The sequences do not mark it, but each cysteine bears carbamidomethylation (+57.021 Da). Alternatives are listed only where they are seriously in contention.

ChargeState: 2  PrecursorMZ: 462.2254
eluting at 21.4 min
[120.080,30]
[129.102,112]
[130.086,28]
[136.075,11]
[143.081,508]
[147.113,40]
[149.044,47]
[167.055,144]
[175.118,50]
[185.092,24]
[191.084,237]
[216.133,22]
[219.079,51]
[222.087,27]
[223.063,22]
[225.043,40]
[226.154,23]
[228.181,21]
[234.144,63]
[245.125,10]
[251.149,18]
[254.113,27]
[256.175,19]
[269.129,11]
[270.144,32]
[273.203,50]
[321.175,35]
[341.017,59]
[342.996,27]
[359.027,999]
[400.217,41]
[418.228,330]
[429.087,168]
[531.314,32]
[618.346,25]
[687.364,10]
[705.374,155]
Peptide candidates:
1) SMSSLPSSK, probability 0.99
Molecular formula: C37H66N10O15S
Precursor error: -7.3 ppm
Explained intensity: 33%
Backbone bonds with an ion: 7 of 8
Peptide ends: one end was not made by the enzyme
Residues the ladder does not order: S1-M2
Interpreted peaks:
129.102: y1-H2O
130.086: y1-NH3
147.113: y1
191.084: a2
216.133: y2-H2O
219.079: b2
234.144: y2
321.175: y3
400.217: y4-H2O
418.228: y4
531.314: y5
618.346: y6
687.364: y7-H2O
705.374: y7

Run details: organism=Mus musculus. Sample details: material: male germ cells; fraction: fraction 5. Protease used: trypsin. Spectra were acquired by HCD fragmentation; the instrument was Q Exactive HF.